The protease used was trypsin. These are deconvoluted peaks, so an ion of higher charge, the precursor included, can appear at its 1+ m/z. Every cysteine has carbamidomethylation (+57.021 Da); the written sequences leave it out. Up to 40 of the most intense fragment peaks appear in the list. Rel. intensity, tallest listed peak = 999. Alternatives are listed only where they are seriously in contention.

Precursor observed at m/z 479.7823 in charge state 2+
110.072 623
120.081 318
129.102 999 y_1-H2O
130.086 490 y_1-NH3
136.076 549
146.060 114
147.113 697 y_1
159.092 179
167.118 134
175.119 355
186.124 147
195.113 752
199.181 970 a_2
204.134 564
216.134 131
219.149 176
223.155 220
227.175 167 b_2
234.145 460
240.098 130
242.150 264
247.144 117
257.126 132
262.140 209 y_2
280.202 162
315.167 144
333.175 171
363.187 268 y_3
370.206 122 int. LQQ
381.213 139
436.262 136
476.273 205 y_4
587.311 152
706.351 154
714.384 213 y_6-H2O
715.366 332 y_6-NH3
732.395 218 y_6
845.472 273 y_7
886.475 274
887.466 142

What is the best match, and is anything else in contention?
ILQQLTDK
Reliability: high, 99%

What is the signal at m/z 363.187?
m/z 363.187 = y_3; the last 3 residues (TDK), charge 1+.

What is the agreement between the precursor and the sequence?
From the calculated m/z, 479.7820, an error of +0.6 ppm follows.

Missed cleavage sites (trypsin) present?
Zero.